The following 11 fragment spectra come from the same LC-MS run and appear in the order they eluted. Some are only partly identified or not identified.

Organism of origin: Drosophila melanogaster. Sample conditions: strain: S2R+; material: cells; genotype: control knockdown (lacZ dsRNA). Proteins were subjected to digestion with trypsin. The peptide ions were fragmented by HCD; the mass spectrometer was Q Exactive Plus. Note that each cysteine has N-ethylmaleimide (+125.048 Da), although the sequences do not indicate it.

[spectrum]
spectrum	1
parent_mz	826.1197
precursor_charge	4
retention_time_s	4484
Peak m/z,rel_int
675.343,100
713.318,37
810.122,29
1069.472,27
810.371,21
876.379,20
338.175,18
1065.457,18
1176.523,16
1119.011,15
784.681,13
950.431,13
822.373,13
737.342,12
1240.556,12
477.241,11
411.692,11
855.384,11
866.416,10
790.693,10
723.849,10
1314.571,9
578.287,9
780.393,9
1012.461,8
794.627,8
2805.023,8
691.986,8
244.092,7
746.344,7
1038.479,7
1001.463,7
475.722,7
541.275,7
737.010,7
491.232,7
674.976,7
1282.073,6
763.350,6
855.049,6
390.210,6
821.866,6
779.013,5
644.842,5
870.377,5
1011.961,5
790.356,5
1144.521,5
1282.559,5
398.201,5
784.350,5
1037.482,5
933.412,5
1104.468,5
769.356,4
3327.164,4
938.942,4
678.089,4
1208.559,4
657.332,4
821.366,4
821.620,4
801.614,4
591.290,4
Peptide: LRGPM(+31.99)HSGELSAGHIGDSGMDVDQM(+15.99)PTSSQR 0.20 / LRGPMHSGELSAGHIGDSGM(+31.99)DVDQM(+15.99)PTSSQR 0.15
The site of the modification is ambiguous.
Identified fragments under the best match:
675.34,y(6)
713.32,b(21)^3
810.12,parent-CH4SO^4
1069.47,b(21)^2
810.37,parent-CH4SO^4 iso1
876.38,b(25)^3
338.18,y(6)^2
1065.46,y(9)
1176.52,b(23)^2
1119.01,b(22)^2
784.68,b(23)^3
950.43,y(8)
822.37,y(7)
1240.56,b(24)^2
477.24,y(4)
411.69,y(7)^2
578.29,y(5)
1012.46,b(20)^2 iso1
244.09,int DQ
746.34,b(22)^3
1001.46,y(9)-CH4SO
475.72,y(8)^2
674.98,b(20)^3
390.21,y(3)
821.87,parent-NH3^4
1011.96,b(20)^2
933.41,y(8)-NH3
657.33,y(6)-H2O
821.62,parent-H2O^4

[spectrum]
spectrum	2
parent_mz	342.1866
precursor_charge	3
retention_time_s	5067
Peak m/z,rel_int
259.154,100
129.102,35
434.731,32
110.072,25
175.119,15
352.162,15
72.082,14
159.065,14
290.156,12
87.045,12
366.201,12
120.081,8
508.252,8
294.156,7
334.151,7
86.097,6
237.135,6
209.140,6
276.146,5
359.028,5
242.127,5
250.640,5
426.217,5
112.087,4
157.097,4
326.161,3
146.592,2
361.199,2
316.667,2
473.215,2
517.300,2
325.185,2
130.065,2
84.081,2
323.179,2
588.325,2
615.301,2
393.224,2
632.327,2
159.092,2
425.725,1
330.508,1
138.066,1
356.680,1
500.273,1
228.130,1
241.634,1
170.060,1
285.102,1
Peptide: GVHVDWRR 0.99
Monoisotopic mass: 1023.5362 Da | Bond coverage: 6 of 7
Identified fragments:
259.15,y(3)^2
129.10,a(2)
434.73,y(6)^2
110.07,immonium H
175.12,y(1)
352.16,int HVD
72.08,immonium V
290.16,y(6)^3
366.20,y(5)^2
508.25,b(5)
294.16,b(3)
237.14,int VH
209.14,int VH-CO
276.15,b(3)-H2O
250.64,y(3)-NH3^2
426.22,y(6)-NH3^2
112.09,immonium R-NH3
157.10,b(2)
316.67,y(4)^2
517.30,y(3)
323.18,y(7)^3
615.30,y(4)-NH3
393.22,b(4)
632.33,y(4)
159.09,immonium W
500.27,y(3)-NH3

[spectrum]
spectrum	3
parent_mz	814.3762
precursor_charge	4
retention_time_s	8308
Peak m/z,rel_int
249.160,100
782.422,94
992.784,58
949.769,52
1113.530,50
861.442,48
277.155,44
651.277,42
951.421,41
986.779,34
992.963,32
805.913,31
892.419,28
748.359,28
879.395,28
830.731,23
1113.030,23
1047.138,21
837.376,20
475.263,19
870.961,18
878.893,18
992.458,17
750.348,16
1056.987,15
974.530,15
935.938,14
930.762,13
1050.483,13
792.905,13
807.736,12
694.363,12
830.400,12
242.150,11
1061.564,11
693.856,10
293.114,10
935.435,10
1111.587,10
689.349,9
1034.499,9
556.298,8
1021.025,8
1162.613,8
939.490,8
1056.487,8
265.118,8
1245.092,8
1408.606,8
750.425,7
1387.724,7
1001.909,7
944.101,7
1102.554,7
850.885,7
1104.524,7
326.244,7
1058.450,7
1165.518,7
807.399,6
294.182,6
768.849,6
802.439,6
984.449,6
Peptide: LYEGDGEGCYYHHLLHEHILGTDAATGR selected as M+2 0.99
Monoisotopic mass: 3251.4731 Da | Bond coverage: 17 of 27
Identified fragments:
249.16,a(2)
992.78,y(26)^3
949.77,y(25)^3
861.44,y(9)
277.16,b(2)
892.42,y(23)^3
748.36,y(8)
830.73,y(21)^3 iso1
1047.14,y(27)^3
475.26,y(5)
870.96,y(16)^2
974.53,y(10)
930.76,y(24)^3
830.40,y(21)^3
293.11,int YE
1111.59,y(11)
689.35,y(13)^2
556.30,y(11)^2
1021.03,y(18)^2
939.49,y(17)^2
265.12,int YE-CO
1245.09,y(21)^2
1102.55,y(19)^2
802.44,y(15)^2

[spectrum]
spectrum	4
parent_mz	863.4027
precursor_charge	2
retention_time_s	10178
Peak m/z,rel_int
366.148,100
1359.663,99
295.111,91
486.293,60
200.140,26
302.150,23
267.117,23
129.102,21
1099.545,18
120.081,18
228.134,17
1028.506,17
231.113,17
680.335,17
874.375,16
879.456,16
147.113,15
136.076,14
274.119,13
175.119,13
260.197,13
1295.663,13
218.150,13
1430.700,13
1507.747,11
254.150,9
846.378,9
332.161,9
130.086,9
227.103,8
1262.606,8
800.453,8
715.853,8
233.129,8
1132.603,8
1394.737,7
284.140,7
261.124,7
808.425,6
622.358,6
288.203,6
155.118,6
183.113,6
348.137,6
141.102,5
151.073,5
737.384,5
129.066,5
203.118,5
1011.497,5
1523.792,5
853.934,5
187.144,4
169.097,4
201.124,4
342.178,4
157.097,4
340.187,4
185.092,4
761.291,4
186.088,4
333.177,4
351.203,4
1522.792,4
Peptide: M(+15.99)FAPYACGSGIPEIK selected as M+1 0.99
Monoisotopic mass: 1723.7950 Da | Bond coverage: 9 of 14
Identified fragments:
366.15,b(3)
1359.66,y(12)
295.11,b(2)
486.29,y(4)
302.15,b(3)-CH4SO
267.12,a(2)
129.10,y(1)-H2O
1099.55,y(10)
120.08,immonium F
1028.51,y(9)
231.11,b(2)-CH4SO
680.34,y(12)^2
147.11,y(1)
136.08,immonium Y
260.20,y(2)
1430.70,y(13)
332.16,int APY
130.09,y(1)-NH3
227.10,int PE
1262.61,y(11)
800.45,y(8)
715.85,y(13)^2
233.13,int PY-CO
261.12,int PY
348.14,b(3)-H2O
141.10,int AP-CO
169.10,int AP
340.19,int IPE

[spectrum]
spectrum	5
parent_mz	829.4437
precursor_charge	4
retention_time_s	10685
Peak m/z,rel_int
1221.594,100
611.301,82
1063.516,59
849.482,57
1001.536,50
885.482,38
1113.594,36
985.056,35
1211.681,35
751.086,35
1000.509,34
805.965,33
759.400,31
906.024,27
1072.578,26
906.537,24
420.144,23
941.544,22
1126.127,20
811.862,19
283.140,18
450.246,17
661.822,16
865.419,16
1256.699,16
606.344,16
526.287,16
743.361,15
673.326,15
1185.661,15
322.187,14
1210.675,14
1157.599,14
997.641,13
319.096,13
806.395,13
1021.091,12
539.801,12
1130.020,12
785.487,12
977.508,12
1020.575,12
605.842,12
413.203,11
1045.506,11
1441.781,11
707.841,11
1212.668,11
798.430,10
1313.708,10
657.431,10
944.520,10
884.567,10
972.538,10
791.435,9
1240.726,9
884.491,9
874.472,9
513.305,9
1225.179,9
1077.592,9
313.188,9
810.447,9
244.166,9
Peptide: AIQEAQHSPTPNASALSGLALALAGGKPQANTTK selected as M+1 0.90
Monoisotopic mass: 3312.7426 Da | Bond coverage: 16 of 33
Identified fragments:
1063.52,b(10)
849.48,y(18)^2
1001.54,y(10)
985.06,y(21)^2
751.09,y(24)^3
805.97,y(17)^2
759.40,y(7)
906.02,y(19)^2
1072.58,y(11)
941.54,y(20)^2
1126.13,y(24)^2
283.14,int PNA
865.42,b(8)
1256.70,y(13)
743.36,b(15)-H2O^2
673.33,b(13)^2
1185.66,y(12)
1020.58,y(22)^2
1045.51,b(10)-H2O
707.84,b(14)-H2O^2
944.52,y(9)
1225.18,y(26)^2
1077.59,y(23)^2
313.19,b(3)

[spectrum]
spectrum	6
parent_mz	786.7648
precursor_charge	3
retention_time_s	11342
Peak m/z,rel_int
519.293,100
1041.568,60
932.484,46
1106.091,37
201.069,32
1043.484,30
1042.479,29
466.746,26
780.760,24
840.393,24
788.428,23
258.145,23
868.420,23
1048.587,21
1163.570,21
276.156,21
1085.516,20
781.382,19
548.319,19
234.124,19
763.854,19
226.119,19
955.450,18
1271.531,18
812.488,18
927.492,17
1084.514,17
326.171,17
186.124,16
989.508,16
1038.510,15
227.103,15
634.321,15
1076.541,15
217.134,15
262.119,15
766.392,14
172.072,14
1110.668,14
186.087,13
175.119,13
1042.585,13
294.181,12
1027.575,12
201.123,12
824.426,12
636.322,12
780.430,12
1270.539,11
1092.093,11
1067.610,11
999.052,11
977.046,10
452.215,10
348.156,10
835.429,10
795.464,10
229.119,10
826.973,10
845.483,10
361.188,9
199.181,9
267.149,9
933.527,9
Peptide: NFVQFLWRPRPPTLLSEEK selected as M+1 0.90
Monoisotopic mass: 2356.2692 Da | Bond coverage: 6 of 18
Identified fragments:
1041.57,b(17)^2
1106.09,b(18)^2
780.76,parent-NH3^3
258.15,y(2)-H2O
1048.59,y(17)^2
276.16,y(2)
234.12,a(2)
262.12,b(2)
780.43,parent-H2O^3
999.05,y(16)^2
977.05,b(16)^2
361.19,b(3)
933.53,b(15)^2

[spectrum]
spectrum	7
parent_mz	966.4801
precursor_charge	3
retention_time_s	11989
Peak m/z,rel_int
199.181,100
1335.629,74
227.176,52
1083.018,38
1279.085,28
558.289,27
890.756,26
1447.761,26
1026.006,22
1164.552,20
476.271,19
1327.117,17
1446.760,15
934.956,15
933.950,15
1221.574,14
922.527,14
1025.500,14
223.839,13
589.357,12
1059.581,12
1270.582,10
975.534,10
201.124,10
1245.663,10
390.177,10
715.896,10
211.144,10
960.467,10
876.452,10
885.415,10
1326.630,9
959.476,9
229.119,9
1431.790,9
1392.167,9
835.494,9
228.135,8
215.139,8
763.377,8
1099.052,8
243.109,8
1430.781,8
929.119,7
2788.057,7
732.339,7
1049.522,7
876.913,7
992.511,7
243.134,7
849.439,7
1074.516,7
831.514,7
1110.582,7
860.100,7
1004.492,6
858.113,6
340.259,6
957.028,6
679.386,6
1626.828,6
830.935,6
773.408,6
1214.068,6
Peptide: IILDNYDDQFNDGKWHSFVISIEK selected as M+1 0.99
Monoisotopic mass: 2895.4079 Da | Bond coverage: 15 of 23
Identified fragments:
199.18,a(2)
1335.63,y(22)^2
227.18,b(2)
1083.02,y(18)^2
1279.09,y(21)^2
890.76,y(22)^3
1026.01,y(17)^2 iso1
1164.55,y(19)^2
476.27,y(4)
1327.12,y(22)-NH3^2
1221.57,y(20)^2
922.53,y(8)
1025.50,y(17)^2
589.36,y(5)
1059.58,y(9)
1270.58,y(21)-NH3^2
201.12,int IS
1245.66,y(10)
390.18,int QFN
715.90,y(12)^2
960.47,parent-NH3^3
1326.63,y(22)-H2O^2
959.48,y(16)-NH3^2
229.12,int LD
1431.79,y(12) iso1
1392.17,y(23)^2
835.49,y(7)
215.14,int IE-CO
1430.78,y(12)
243.13,int IE
1074.52,y(18)-NH3^2
340.26,b(3)
773.41,y(13)^2

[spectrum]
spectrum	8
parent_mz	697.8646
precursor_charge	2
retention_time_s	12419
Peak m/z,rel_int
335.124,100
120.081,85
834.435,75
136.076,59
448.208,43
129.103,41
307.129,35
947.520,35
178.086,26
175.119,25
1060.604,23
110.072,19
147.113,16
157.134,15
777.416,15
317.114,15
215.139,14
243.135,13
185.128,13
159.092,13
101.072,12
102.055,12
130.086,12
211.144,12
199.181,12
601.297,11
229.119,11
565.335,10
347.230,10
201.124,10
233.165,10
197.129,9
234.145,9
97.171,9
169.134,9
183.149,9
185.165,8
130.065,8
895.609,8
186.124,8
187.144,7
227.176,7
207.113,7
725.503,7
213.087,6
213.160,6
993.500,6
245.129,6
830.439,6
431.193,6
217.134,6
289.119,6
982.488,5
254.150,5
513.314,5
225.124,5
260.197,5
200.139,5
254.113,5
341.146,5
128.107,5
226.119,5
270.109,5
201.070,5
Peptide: (+42.01)-YELIGPDAFISK 0.85
Monoisotopic mass: 1393.7129 Da | Bond coverage: 8 of 11
Identified fragments:
335.12,b(2)
120.08,immonium F
834.44,y(8)
136.08,immonium Y
448.21,b(3)
129.10,y(1)-H2O
307.13,a(2)
947.52,y(9)
178.09,a(1)
1060.60,y(10)
147.11,y(1)
777.42,y(7)
317.11,b(2)-H2O
215.14,int EL-CO
243.14,int EL
102.06,immonium E
130.09,y(1)-NH3
199.18,int LI-CO
565.34,y(5)
347.23,y(3)
201.12,int IS
234.15,y(2)
227.18,int LI
213.09,int PD
431.19,int PDAF
225.12,int EL-H2O
341.15,int GPDA
270.11,int GPD

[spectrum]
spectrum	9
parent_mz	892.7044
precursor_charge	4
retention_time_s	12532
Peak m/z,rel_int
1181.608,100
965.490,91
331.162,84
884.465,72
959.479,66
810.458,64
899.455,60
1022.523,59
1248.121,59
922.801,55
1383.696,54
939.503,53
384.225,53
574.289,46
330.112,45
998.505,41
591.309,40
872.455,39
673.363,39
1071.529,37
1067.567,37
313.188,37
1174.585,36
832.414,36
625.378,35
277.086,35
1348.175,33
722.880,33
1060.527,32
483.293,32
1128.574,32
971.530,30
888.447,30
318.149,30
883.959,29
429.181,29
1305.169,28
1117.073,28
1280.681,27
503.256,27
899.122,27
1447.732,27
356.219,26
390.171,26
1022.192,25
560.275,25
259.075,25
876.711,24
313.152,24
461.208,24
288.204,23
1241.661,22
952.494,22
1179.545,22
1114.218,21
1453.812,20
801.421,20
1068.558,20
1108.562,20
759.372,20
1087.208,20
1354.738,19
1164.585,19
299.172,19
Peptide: ILEM(+15.99)AVQASLFDLSEHGSQTLVNQENASHILR selected as M+1 0.99
Monoisotopic mass: 3565.7835 Da | Bond coverage: 21 of 31
Identified fragments:
1181.61,y(10)
965.49,y(26)^3
884.47,y(16)^2 iso1
959.48,b(9)
810.46,y(7)
899.46,y(24)^3 iso1
1022.52,y(28)^3 iso1
1248.12,y(22)^2
922.80,y(25)^3
1383.70,y(25)^2
939.50,y(8)
574.29,b(5)
998.51,y(27)^3
591.31,y(10)^2
872.46,b(8)
673.36,b(6)
1067.57,y(9)
313.19,y(5)^2
1174.59,y(21)^2
832.41,y(22)^3
625.38,y(5)
277.09,int EM(+15.99)
1348.18,y(24)^2
1060.53,y(19)^2
318.15,int M(+15.99)AV
883.96,y(16)^2
1117.07,y(20)^2
1280.68,y(11)
503.26,b(4)
899.12,y(24)^3
1447.73,b(13)
356.22,b(3)
390.17,int LEM(+15.99)
1022.19,y(28)^3
259.08,int EM(+15.99)-H2O
461.21,int LEM(+15.99)A
288.20,y(2)
952.49,y(17)^2
1114.22,y(30)^3
801.42,b(7)
1108.56,y(20)-NH3^2
1164.59,y(10)-NH3
299.17,int AVQ

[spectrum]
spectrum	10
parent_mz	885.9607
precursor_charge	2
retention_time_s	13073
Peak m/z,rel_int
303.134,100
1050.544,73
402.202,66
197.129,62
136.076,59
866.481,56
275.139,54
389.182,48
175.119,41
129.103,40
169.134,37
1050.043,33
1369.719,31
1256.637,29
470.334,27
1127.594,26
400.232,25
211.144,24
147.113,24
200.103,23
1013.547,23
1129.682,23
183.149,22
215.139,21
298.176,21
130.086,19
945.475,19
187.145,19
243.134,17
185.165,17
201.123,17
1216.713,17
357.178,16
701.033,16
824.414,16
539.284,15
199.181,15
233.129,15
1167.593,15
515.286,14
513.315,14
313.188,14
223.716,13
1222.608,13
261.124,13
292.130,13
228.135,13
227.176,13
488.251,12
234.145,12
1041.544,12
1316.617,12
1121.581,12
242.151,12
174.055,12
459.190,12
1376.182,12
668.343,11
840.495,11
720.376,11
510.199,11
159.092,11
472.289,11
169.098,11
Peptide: (+26.02)-EFVLENFPACPLLK 0.90
Monoisotopic mass: 1769.9062 Da | Bond coverage: 8 of 13
Identified fragments:
303.13,b(2)
402.20,b(3)
866.48,y(7)
275.14,a(2)
129.10,y(1)-H2O
1369.72,y(11)
1256.64,y(10)
470.33,y(4)
1127.59,y(9)
147.11,y(1)
1013.55,y(8)
130.09,y(1)-NH3
357.18,int LEN
515.29,b(4)
720.38,int PACPLL

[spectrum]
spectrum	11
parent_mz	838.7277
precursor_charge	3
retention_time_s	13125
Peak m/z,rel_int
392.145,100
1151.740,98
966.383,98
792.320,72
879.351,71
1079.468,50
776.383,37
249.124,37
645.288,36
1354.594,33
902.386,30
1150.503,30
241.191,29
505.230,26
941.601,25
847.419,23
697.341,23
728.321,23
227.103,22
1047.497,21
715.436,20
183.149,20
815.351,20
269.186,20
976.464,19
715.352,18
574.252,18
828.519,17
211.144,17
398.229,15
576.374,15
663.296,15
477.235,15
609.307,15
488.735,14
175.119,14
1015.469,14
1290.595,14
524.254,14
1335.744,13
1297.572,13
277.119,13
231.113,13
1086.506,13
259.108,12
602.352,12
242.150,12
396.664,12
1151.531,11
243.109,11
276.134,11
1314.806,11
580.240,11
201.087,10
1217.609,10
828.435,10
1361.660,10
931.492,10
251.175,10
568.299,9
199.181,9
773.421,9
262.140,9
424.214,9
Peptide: (+42.01)-AYDISALAEALGFALSSPDM(+15.99)EER 0.80
Identified fragments:
392.15,b(3)
966.38,y(8)
792.32,y(6)
879.35,y(7)
1079.47,y(9)
776.38,b(7)
249.12,a(2)
645.29,b(6)-H2O
1354.59,y(12)
902.39,y(8)-CH4SO
1150.50,y(10)
505.23,b(4)
847.42,b(8)
728.32,y(6)-CH4SO
1047.50,b(10)
815.35,y(7)-CH4SO
976.46,b(9)
574.25,b(5)-H2O
663.30,b(6)
477.24,a(4)
175.12,y(1)
1015.47,y(9)-CH4SO
1290.60,y(12)-CH4SO
1297.57,y(11)
277.12,b(2)
1086.51,y(10)-CH4SO
259.11,b(2)-H2O
242.15,int ALG
396.66,y(6)^2
276.13,int GFA
580.24,y(4)
201.09,int AE
1217.61,b(12)